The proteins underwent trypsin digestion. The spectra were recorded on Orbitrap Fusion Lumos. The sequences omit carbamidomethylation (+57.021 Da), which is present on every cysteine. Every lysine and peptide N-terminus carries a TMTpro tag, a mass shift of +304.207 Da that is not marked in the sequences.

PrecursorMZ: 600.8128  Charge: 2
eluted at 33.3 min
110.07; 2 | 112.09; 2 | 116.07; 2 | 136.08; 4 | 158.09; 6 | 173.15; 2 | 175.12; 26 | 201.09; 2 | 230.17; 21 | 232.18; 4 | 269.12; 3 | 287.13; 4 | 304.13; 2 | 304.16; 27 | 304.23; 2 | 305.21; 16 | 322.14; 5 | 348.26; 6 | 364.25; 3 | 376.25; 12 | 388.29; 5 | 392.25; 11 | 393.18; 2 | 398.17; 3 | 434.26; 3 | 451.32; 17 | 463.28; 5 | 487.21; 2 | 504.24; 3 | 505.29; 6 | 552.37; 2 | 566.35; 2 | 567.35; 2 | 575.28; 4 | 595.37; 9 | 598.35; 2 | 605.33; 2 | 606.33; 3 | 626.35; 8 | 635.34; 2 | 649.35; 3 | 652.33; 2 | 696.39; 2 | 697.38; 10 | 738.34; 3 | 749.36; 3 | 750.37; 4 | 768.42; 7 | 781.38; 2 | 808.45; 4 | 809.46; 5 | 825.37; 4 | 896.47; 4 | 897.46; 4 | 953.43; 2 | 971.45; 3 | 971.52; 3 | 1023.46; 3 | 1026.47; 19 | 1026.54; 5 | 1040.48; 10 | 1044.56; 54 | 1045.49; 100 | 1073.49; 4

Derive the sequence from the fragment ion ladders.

The precursor ion at m/z 600.8128 carries charge 2+, so its neutral mass is 1199.611 Da.

y ions: C-terminus first, starting mass water plus a proton (19.018):
y1 175.12: +156.10 = R
y2 304.16: +129.04 = E
y4 504.24: +200.08 = possibly A + E
y5 575.28: +71.04 = A
y6 738.34: +163.06 = Y
y7 825.37: +87.03 = S
Remaining mass between the last y ion and MH+: 375.25 = A with the terminal +304.21

b series | from N-terminus | start H+ (1.007):
b1 376.25: +375.24 = A with the terminal +304.21
b2 463.28: +87.03 = S
b3 626.35: +163.07 = Y
b4 697.38: +71.03 = A
b5 768.42: +71.04 = A
b6 897.46: +129.04 = E
What remains between the final b ion and the whole peptide (MH+, less water)? 285.15 = possibly E + R, or V + W

The sequence assigned to this spectrum is ASYAAEER, and its computed mass is 1199.611 Da.

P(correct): 99%
Fragment assignments:
112.09: imm(R-NH3)
136.08: imm(Y)
158.09: y1-NH3
175.12: y1
287.13: y2-NH3
304.13: internal SYA-H2O
304.16: y2
305.21: intact tag
322.14: internal SYA
348.26: a1
376.25: b1
393.18: internal SYAA
463.28: b2
487.21: y4-NH3
504.24: y4
575.28: y5
598.35: a3
626.35: b3
697.38: b4
738.34: y6
768.42: b5
825.37: y7
897.46: b6